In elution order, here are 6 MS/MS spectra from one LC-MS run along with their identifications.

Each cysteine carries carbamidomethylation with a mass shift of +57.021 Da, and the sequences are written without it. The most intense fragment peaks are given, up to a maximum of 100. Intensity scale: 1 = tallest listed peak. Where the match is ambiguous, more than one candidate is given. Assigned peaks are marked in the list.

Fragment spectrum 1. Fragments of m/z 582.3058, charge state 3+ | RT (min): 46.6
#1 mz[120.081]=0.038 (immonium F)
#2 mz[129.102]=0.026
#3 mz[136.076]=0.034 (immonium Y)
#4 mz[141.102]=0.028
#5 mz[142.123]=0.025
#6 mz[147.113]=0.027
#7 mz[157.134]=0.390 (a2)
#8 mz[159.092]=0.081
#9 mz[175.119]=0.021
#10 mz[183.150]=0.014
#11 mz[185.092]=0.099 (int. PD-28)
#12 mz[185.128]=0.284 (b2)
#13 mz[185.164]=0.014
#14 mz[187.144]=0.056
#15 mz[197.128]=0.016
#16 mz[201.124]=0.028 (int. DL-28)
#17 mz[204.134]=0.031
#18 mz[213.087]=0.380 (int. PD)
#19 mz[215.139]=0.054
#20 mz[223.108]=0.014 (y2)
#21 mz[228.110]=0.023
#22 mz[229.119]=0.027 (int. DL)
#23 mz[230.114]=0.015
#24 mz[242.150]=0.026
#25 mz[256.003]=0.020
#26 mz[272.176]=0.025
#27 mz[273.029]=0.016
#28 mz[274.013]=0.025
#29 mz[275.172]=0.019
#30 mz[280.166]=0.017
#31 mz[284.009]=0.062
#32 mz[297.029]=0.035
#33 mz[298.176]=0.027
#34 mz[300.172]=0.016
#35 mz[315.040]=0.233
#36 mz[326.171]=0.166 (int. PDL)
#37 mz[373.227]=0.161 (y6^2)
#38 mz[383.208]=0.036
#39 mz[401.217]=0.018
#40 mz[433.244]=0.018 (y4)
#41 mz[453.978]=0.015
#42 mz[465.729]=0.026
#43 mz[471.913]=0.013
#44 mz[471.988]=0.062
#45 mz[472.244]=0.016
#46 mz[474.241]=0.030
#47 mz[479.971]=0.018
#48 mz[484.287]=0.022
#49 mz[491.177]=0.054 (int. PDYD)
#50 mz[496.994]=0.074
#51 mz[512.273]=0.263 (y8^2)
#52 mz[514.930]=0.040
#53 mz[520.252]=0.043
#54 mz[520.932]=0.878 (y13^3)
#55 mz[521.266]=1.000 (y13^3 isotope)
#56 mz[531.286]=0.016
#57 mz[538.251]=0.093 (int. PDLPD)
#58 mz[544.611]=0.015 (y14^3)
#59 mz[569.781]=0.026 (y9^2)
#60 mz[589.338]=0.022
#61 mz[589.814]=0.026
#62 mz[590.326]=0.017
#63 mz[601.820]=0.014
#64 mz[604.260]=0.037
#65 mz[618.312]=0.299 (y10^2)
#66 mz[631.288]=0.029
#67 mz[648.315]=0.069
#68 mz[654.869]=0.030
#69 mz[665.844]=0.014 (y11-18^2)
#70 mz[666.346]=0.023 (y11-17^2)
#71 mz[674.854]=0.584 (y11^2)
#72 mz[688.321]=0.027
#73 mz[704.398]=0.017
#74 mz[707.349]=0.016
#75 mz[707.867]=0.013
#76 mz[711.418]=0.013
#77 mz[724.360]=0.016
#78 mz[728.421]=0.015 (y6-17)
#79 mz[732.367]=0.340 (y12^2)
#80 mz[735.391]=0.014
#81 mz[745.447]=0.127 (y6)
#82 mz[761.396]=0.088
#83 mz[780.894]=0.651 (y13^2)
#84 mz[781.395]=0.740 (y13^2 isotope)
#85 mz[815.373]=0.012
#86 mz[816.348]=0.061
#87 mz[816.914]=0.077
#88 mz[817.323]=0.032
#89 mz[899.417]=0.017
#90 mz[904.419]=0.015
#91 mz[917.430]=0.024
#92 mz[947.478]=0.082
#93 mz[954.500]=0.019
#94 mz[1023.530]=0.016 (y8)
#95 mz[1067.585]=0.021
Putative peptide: IAPDLPDYDRRPLGF
How sure: very high, 99%
Modifications: none
Theoretical neutral mass: 1743.8944 Da
Observed mass: 1743.896 Da
Likely also present: LTWLQNMAGK (2+, m/z 581.31): 147.113 is y1, 204.134 is y2, 215.139 is b2, 275.172 is y3, 401.217 is b3, 520.252 is y5, 648.315 is y6, 761.396 is y7, 947.478 is y8

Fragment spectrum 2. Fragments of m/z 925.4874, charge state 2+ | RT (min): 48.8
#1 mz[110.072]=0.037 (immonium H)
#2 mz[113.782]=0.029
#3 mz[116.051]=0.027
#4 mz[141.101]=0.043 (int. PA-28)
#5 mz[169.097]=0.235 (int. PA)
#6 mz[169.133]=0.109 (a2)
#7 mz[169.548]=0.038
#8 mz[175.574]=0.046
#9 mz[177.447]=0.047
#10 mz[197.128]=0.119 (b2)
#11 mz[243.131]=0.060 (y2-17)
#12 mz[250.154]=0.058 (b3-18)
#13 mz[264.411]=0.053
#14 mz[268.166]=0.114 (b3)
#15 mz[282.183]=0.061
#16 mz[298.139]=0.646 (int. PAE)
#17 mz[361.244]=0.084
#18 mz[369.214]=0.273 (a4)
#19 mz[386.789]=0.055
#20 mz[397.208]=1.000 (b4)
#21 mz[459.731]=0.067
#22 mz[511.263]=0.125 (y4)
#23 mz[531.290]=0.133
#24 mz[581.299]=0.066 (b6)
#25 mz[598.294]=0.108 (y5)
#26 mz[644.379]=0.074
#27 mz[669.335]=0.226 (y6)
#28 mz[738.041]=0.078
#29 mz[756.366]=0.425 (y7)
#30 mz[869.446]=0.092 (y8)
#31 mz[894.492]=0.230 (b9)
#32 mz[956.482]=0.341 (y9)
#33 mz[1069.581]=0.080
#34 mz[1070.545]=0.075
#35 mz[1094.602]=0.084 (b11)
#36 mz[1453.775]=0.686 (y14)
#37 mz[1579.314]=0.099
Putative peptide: VPAEPSSLLSLSASHNQL
How sure: very high, 99%
Modifications: none
Theoretical neutral mass: 1848.9581 Da
Observed mass: 1848.960 Da

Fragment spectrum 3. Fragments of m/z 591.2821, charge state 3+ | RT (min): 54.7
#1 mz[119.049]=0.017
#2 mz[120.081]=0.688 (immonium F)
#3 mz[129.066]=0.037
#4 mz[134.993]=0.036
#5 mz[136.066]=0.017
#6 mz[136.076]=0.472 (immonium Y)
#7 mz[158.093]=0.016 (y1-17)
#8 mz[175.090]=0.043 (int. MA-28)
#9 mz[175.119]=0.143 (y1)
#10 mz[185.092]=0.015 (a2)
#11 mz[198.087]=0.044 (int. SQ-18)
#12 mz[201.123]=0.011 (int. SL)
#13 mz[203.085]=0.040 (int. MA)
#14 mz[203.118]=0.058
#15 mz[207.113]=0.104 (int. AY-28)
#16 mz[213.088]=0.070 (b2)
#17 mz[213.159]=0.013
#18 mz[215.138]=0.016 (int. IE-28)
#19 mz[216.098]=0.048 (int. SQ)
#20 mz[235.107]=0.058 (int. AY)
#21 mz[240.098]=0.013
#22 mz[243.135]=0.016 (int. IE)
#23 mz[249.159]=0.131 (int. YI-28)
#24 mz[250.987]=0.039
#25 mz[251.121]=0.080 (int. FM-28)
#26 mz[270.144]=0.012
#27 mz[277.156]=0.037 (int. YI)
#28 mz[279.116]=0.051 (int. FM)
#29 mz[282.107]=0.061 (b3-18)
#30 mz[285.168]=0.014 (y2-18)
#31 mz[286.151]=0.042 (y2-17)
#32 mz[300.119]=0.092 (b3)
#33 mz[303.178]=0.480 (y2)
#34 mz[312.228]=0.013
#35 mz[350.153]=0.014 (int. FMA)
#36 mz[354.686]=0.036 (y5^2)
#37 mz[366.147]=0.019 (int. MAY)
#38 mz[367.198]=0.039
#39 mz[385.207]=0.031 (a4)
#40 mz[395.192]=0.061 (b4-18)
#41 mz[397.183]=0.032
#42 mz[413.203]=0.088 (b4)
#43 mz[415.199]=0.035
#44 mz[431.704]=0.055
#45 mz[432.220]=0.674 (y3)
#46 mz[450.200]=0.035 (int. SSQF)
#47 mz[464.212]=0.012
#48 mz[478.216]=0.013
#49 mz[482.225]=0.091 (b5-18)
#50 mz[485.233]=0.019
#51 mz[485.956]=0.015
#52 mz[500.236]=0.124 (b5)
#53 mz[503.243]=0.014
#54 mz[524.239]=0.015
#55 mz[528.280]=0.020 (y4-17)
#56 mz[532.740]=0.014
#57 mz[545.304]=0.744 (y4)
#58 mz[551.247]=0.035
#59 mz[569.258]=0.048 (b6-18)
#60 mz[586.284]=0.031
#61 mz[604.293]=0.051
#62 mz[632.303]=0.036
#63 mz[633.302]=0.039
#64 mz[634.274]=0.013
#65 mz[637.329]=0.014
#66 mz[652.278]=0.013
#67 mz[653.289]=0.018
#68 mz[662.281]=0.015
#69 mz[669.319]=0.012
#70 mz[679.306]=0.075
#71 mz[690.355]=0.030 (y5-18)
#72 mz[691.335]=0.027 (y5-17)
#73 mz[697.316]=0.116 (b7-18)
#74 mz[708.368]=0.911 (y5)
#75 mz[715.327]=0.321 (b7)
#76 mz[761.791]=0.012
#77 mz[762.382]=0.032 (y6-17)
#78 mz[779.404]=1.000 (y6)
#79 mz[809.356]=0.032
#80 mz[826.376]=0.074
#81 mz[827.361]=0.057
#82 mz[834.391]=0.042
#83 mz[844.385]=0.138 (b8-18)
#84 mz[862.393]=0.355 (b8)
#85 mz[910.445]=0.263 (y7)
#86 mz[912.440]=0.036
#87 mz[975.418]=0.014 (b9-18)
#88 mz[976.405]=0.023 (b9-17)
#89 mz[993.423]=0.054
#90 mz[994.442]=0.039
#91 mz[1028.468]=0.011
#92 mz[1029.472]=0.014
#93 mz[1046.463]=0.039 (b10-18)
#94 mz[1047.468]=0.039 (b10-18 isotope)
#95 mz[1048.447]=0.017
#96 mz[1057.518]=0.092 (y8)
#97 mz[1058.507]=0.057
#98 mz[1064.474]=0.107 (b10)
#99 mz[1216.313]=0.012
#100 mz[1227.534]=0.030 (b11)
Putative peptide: PDSLSSQFMAYIEQR
How sure: very high, 99%
Modifications: none
Theoretical neutral mass: 1770.8247 Da
Observed mass: 1770.824 Da

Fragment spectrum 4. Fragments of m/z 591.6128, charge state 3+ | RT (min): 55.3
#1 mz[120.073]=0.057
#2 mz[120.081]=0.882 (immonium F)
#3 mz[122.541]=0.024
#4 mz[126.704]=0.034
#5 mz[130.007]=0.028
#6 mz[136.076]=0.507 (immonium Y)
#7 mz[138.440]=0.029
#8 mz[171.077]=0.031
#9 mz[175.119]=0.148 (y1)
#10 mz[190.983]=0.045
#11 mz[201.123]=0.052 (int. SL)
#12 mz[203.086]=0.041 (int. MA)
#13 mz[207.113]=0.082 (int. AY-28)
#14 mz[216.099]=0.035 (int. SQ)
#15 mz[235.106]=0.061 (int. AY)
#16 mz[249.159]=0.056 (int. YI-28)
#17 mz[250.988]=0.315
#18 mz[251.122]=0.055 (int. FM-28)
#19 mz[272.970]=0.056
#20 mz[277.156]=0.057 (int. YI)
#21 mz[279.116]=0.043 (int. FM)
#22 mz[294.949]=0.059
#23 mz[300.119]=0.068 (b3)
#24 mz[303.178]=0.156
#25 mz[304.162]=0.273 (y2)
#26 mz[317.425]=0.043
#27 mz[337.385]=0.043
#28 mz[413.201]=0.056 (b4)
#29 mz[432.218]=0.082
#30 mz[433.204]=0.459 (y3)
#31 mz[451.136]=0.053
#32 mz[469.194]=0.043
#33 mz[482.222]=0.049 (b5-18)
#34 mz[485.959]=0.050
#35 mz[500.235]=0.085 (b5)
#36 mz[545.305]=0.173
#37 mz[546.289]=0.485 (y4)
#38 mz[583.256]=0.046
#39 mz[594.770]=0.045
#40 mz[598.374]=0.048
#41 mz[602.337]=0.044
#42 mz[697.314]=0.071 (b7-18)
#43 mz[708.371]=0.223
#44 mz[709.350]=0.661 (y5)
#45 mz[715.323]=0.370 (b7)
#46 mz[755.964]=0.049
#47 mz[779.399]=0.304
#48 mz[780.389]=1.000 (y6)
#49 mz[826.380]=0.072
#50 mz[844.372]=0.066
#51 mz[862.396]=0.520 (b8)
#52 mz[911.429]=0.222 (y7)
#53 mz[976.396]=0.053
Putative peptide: PDSLSSQFMAYIEQ[Deamidated]R
How sure: very high, 99%
Modifications: deamidation on Q14
Theoretical neutral mass: 1771.8087 Da
Observed mass: 1771.817 Da

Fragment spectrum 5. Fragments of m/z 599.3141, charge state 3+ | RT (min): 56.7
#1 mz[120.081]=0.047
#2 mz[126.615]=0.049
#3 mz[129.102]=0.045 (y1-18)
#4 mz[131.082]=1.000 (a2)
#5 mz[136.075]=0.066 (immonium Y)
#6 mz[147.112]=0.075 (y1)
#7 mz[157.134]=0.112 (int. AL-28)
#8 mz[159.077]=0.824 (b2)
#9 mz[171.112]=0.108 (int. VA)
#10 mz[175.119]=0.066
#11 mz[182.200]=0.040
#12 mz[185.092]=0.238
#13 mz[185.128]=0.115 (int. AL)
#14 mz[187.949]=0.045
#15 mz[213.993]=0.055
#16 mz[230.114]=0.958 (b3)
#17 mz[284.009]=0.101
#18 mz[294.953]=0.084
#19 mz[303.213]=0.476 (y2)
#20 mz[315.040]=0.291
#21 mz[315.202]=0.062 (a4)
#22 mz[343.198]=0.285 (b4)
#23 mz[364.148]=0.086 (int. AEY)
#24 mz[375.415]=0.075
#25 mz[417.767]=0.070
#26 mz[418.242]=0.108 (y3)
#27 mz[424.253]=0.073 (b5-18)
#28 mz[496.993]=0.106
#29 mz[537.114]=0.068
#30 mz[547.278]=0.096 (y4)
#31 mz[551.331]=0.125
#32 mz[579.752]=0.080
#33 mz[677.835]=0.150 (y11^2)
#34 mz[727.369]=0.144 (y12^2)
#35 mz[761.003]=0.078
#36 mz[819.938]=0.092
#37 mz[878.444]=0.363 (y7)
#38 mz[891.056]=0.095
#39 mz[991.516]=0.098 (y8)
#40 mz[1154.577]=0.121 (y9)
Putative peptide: SAALVAEYLSMLEDRK
How sure: very high, 99%
Modifications: none
Theoretical neutral mass: 1794.9186 Da
Observed mass: 1794.920 Da

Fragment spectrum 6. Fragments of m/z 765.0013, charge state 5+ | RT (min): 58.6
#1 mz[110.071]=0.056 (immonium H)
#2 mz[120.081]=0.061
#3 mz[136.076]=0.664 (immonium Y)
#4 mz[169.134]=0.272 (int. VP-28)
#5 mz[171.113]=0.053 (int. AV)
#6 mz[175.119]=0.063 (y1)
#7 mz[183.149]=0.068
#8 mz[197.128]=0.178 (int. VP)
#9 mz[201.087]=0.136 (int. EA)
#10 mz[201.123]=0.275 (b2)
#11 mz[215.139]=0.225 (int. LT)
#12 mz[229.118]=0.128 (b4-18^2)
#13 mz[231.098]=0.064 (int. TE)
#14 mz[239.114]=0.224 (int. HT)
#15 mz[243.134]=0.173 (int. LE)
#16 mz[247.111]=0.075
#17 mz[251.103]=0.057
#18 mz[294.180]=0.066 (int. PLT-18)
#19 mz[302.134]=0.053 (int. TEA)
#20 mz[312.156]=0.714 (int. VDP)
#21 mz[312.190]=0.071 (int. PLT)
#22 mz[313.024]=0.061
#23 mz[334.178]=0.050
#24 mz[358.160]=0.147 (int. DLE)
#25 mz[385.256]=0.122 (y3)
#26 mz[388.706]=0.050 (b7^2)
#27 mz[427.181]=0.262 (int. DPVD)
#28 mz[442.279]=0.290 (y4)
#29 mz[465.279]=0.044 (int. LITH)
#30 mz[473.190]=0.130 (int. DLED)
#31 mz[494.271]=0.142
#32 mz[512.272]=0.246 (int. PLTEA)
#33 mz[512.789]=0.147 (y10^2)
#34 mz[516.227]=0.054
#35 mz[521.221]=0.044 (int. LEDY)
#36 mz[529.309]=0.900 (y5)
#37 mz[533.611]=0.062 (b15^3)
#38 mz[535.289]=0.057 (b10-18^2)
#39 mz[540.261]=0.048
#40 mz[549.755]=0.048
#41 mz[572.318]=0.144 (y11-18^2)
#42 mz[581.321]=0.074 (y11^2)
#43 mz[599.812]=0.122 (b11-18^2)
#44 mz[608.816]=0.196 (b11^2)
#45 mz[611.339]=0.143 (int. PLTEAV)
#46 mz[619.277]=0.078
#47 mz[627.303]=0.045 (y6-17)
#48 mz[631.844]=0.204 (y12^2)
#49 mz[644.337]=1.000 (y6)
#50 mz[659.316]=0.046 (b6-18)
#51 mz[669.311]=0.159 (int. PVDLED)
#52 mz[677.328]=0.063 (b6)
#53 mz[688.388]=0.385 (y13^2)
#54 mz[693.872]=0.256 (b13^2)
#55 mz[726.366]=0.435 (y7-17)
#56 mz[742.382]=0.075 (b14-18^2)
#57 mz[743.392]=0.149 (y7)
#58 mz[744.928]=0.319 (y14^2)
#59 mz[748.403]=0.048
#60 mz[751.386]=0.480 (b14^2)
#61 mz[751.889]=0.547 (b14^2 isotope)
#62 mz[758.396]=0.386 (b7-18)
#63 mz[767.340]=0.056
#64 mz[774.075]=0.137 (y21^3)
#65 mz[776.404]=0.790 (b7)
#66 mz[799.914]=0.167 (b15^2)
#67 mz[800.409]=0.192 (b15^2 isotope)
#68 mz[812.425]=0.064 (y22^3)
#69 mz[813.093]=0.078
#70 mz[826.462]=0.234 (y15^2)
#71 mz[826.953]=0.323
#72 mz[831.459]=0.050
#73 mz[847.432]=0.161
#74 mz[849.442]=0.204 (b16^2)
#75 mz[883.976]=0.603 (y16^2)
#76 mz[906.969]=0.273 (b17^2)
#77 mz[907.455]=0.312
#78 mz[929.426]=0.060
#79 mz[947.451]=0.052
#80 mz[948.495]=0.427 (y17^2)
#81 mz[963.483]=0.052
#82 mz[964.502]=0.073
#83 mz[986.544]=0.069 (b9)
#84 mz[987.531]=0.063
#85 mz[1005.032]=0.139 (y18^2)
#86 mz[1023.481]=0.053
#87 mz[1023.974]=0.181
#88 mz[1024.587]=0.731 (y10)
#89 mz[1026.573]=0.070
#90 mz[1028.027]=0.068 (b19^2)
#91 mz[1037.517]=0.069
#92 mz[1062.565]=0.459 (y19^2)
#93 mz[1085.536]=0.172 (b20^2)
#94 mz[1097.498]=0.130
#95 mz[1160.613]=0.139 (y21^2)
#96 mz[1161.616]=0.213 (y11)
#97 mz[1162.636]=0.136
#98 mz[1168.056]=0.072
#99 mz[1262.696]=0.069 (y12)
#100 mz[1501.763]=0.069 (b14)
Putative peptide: ISHHTTVPLTEAVDPVDLEDYLITHPLAVDSGPLR
How sure: very high, 99%
Modifications: none
Theoretical neutral mass: 3819.9683 Da
Observed mass: 3819.970 Da

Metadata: The sample derives from Homo sapiens. Fragmentation type: HCD.